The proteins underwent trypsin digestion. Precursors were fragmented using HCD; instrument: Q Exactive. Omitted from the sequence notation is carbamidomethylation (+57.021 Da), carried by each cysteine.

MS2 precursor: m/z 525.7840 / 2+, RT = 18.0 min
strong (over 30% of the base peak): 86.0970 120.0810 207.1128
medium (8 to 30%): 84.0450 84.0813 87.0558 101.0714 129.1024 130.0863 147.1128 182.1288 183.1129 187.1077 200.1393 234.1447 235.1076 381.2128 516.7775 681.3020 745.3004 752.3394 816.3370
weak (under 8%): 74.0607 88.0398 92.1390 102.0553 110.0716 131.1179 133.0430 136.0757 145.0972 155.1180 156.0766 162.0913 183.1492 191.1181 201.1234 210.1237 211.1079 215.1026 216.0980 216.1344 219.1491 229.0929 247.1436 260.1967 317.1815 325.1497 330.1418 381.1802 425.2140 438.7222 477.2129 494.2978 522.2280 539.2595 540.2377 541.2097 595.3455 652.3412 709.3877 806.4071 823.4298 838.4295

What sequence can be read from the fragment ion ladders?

Given a precursor m/z of 525.7840 and a charge of 2+, the neutral mass equals 1049.553 Da.

The y ladder begins at 19.018 (water plus a proton) and is read from the C-terminus:
y1 147.1128: +128.0950 = K
y2 234.1447: +87.0319 = S
y3 381.2128: +147.0681 = F
y4 494.2978: +113.0850 = L/I
y5 595.3455: +101.0477 = T
y6 709.3877: +114.0422 = N
y7 823.4298: +114.0421 = N
From the last y ion to the intact peptide (MH+): 227.13 = a gap consistent with A + R, or L/I + N, or Q + V

Partial sequence: [227.13]NNTLFSK. Each L may be isoleucine.

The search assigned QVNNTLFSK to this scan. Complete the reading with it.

227.13 Da is QV, whose residues add up to 227.127.
Calculated mass 1049.551 Da; observed 1049.553 Da.

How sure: very high
Peak identities:
imm. T 74.0607
imm. Q-NH3 84.0450
imm. K-NH3 84.0813
imm. L/I 86.0970
imm. N 87.0558
a1 101.0714
imm. F 120.0810
y1-H2O 129.1024
y1-NH3 130.0863
y1 147.1128
a2 200.1393
b2-H2O 210.1237
b2-NH3 211.1079
y2-H2O 216.1344
y2 234.1447
b3-NH3 325.1497
internal-NNT 330.1418
y3 381.2128
y4 494.2978
prec-H2O²⁺ 516.7775
b5-H2O 539.2595
b5-NH3 540.2377
y5 595.3455
b6-H2O 652.3412
y6 709.3877
y7-NH3 806.4071
y7 823.4298